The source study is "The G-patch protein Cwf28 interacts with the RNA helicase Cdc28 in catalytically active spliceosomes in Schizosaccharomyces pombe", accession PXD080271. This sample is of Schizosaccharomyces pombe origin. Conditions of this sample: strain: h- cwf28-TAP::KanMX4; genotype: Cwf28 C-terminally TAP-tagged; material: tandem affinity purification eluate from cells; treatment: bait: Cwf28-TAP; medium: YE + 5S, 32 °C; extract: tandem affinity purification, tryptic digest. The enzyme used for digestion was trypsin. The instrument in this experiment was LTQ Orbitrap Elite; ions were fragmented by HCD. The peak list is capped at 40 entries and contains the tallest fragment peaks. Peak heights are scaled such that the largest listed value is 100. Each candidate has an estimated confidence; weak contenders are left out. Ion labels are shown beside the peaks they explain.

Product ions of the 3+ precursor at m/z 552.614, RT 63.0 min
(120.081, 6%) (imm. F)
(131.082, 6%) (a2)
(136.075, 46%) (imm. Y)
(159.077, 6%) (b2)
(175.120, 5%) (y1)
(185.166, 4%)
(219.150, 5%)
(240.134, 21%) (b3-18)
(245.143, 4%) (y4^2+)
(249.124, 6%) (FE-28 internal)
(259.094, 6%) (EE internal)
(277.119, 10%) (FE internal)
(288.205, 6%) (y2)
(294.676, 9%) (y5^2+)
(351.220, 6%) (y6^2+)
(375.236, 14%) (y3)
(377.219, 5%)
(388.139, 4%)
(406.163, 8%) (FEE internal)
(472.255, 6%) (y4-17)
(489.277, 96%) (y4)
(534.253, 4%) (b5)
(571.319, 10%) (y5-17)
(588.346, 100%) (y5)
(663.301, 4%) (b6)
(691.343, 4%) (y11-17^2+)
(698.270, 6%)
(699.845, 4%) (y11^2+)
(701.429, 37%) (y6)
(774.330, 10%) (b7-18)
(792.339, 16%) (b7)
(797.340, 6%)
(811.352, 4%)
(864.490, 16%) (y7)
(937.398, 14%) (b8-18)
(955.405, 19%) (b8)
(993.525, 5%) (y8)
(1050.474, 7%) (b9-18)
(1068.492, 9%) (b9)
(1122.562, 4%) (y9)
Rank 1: GTVFEEEYLVNSLR
Match confidence: confident, 99%
Modifications: none
Formula: C74H114N18O25
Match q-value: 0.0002
Protein: Elongator complex protein 1 (elp1, O59704)
Protein positions: 1156-1169
Taxon: Schizosaccharomyces pombe